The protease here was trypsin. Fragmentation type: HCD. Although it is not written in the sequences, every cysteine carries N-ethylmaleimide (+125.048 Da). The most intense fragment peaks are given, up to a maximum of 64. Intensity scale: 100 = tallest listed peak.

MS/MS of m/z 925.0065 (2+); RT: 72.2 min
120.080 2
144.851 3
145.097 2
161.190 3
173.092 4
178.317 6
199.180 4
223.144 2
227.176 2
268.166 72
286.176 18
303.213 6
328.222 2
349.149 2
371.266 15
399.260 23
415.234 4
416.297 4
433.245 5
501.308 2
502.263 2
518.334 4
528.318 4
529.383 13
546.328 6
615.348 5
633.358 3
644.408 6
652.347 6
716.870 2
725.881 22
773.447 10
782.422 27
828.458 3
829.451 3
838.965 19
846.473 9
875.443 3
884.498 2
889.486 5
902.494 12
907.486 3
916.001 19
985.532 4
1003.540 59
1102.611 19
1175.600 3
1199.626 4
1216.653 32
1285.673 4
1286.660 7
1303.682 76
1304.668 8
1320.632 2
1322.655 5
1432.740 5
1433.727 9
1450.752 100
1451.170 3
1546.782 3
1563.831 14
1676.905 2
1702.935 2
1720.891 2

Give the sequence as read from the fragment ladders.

Precursor record: m/z 925.0065 | charge 2+ | neutral mass 1847.998 Da.

In the y series, reading runs from the C-terminus and begins at water plus a proton (19.018):
y2 303.213: +284.195 = maybe K + R; order not shown
y3 416.297: +113.084 = L/I
y4 529.383: +113.086 = L/I
y5 644.408: +115.025 = D
y6 773.447: +129.039 = E
y7 902.494: +129.047 = E
y8 1003.540: +101.046 = T
y9 1102.611: +99.071 = V
y10 1216.653: +114.042 = N
y11 1303.682: +87.029 = S
y12 1450.752: +147.070 = F
y13 1563.831: +113.079 = L/I
y14 1676.905: +113.074 = L/I
MH+ minus the last y ion: 172.10 = maybe A + T; order not shown

The b-ion series, read from the N-terminus, with a start of 1.007 (one proton):
b2 173.092: +172.085 = maybe A + T; order not shown
b3 286.176: +113.084 = L/I
b4 399.260: +113.084 = L/I
b5 546.328: +147.068 = F
b6 633.358: +87.030 = S
b8 846.473: +213.115 = maybe G + R, or N + V; order not shown
b? 1320.632: +474.159 = an open gap
b? 1433.727: +113.095 = L/I
From the end of the b ladder to the whole peptide (MH+, less water): 397.27 = an open gap

Result: <172.085>LLFSNVTEEDLL<284.195>, incomplete where a mass is shown. Each L may be isoleucine.

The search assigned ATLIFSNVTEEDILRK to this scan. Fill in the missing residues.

Gap 172.085 -> AT (172.085)
Gap 284.195 -> RK (284.196)
Whole peptide: calculated 1847.999 Da, measured 1847.998.

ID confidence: 99%
What each peak is: 1450.752 y12; 1303.682 y11; 268.166 b3-H2O; 1003.540 y8; 1216.653 y10; 782.422 y13²⁺; 399.260 b4; 725.881 y12²⁺; 1102.611 y9; 838.965 y14²⁺; 916.001 precursor-H2O²⁺; 286.176 b3; 371.266 a4; 1563.831 y13; 529.383 y4; 902.494 y7; 773.447 y6; 846.473 b8; 1433.727 b13; 1286.660 y11-NH3; 644.408 y5; 652.347 y11²⁺; 303.213 y2; 546.328 b5; 1432.740 y12-H2O; 889.486 y15²⁺; 615.348 b6-H2O; 1199.626 y10-NH3; 199.180 int LI-CO; 173.092 b2; 416.297 y3; 1285.673 y11-H2O; 518.334 a5; 528.318 b5-H2O; 985.532 y8-H2O; 1546.782 b14; 829.451 b8-NH3; 633.358 b6; 828.458 b8-H2O; 145.097 a2; 328.222 int TLI; 1320.632 b12; 716.870 y12-H2O²⁺; 227.176 int LI; 1676.905 y14; 349.149 int FSN; 120.080 imm F